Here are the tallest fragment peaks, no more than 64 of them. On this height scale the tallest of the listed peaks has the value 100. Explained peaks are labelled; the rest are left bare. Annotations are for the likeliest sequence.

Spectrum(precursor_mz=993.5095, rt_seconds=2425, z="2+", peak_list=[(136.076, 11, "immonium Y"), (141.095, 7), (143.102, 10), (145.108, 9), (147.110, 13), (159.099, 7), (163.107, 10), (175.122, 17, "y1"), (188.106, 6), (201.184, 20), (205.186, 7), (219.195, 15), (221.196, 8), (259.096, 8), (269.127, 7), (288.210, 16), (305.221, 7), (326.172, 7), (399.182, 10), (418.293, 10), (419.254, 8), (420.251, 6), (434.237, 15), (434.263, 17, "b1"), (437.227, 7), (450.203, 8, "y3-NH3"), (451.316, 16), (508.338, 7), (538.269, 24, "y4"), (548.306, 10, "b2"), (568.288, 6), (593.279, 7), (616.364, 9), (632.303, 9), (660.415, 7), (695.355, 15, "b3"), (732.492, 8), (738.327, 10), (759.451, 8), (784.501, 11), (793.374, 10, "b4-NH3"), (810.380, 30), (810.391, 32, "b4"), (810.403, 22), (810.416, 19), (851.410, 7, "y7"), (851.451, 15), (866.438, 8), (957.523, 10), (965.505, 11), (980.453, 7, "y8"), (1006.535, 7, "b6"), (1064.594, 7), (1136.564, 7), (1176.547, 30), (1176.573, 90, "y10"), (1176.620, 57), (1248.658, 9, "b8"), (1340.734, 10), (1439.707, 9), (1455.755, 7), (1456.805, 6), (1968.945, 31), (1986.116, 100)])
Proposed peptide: (+304.21)-ENFDPVEIAEAYER - 0.99
Modifications: an iTRAQ 8-plex tag on the N-terminus; Theoretical neutral mass: 1984.9685 Da; Precursor error: +18.1 ppm; Backbone bonds with an ion: 9 of 13; Protein: indole-3-glycerol-phosphate synthase (Ahy_A07g031739, A0A445C4X7); Species: Arachis hypogaea; Neutral mass: 1985.004 Da; Order not shown by the fragments: P5-V6, A9-E10, A11-E13

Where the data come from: Sample from Arachis hypogaea. Conditions of this sample: run type: fraction series; material: shell; extract: high-pH reversed-phase peptide fraction; itraq channels: mixed treatment conditions. Proteins were cut into peptides with trypsin. Acquired on TripleTOF 5600.